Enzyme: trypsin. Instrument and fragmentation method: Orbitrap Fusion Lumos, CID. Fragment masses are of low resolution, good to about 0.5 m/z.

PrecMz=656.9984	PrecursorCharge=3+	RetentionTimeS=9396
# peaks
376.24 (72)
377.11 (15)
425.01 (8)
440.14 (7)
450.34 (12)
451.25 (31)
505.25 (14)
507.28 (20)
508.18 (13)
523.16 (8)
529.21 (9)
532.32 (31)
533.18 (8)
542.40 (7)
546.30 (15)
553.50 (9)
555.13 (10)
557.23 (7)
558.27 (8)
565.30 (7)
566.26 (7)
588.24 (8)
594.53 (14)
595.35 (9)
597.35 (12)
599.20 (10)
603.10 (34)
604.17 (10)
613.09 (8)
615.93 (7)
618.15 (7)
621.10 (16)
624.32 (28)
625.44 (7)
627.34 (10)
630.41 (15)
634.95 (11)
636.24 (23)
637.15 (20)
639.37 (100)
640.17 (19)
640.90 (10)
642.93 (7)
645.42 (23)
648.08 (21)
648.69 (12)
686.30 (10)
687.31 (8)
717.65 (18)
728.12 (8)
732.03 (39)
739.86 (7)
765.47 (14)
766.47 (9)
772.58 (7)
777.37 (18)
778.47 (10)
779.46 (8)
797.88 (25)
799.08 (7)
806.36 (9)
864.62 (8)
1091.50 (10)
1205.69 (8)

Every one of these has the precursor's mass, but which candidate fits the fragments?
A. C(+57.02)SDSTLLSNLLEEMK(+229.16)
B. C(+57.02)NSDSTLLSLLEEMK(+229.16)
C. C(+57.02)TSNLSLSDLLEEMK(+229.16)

Candidate A: C(+57.02)SDSTLLSNLLEEMK(+229.16).

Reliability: very strong, 99%
Fragment ions: 376.24 y1, 377.11 y1 M+1, 507.28 y2, 523.16 a5, 546.30 b10++, 553.50 y7++, 603.10 b11++, 636.24 y3 or a6, 732.03 b13++, 765.47 y4, 766.47 y4 M+1, 777.37 b7, 778.47 b7 M+1, 1091.50 b10